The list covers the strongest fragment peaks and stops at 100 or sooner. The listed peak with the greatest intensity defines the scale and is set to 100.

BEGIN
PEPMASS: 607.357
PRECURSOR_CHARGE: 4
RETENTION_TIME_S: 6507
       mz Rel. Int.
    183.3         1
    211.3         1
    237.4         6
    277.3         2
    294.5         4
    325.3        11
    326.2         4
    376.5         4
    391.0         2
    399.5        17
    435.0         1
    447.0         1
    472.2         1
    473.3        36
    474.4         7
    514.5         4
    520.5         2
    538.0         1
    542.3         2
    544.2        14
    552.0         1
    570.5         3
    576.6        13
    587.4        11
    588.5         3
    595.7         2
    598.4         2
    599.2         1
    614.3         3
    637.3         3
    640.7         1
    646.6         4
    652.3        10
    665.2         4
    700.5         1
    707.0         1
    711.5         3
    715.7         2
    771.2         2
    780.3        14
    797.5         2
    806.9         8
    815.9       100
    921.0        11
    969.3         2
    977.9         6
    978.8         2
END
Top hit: [TMT6plex]-VAPEEHPILLTEAPLNPK[TMT6plex] - secure
Modified residues: a TMT 6/10/11-plex tag on the N-terminus and a TMT 6/10/11-plex tag on K18 | Theoretical neutral mass: 2425.3986 Da | Share of listed intensity explained: 66% | Cleavages seen: 5 of 17 | Protein match: Actin 2 (PAPYR_5869, A0ABQ8UGT6) | Location: 183-200 | Protein's organism: Paratrimastix pyriformis | Precursor neutral mass: 2425.399 Da
Fragment assignments:
  237.4 y(2)^2
  294.5 y(3)^2
  376.5 y(1)
  399.5 y(5)^2
  473.3 y(2)
  474.4 y(2) M+1
  587.4 y(3)
  588.5 y(3) M+1
  665.2 b(10)^2
  780.3 b(12)^2 or y(5)-NH3
  815.9 b(13)^2
  921.0 b(15)^2
  977.9 b(16)^2

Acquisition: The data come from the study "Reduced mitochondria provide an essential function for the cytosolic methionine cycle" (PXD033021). Source species: Paratrimastix pyriformis. Digest: trypsin. MS/MS on Orbitrap Fusion, fragmentation by CID. Fragment masses are of low resolution, good to about 0.5 m/z.